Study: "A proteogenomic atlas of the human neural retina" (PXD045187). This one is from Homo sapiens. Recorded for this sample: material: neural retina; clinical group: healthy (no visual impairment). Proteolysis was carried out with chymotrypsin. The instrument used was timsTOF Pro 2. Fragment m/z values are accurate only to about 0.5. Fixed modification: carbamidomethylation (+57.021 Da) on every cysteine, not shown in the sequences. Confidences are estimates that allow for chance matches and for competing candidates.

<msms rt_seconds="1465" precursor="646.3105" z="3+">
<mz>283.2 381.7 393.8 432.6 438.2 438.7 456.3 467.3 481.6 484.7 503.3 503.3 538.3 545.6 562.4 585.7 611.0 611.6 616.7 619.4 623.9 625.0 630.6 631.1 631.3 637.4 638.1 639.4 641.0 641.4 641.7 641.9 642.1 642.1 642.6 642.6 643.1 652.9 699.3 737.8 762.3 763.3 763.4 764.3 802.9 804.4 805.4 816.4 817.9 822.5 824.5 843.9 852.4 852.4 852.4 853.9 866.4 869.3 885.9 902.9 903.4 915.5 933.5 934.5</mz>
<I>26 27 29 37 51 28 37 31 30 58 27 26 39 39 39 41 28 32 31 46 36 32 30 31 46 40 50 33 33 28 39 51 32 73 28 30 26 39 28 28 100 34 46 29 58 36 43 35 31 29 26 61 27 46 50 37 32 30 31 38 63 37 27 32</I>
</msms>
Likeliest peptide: SEGKCAELEEELKTVTN
Match confidence: almost certain, 99%
Mods: only the fixed ones
Share of listed intensity explained: 22%
Source protein: Tropomyosin alpha-1 chain (TPM1, P09493)
Position in protein: 186-202
Precursor neutral mass: 1935.910 Da
Peptide ends: one end was not made by the enzyme
Order not shown by the fragments: S1-A6, E11-L12, K13-T14
Assigned peaks: 381.7: b(7)++, 438.2: b(8)++, 467.3: y(8)++, 562.4: y(5), 652.9: y(11)++, 762.3: b(7), 763.3: b(7) isotope, 802.9: b(14)++, 804.4: y(7), 852.4: b(15)++, 902.9: b(16)++, 933.5: y(8)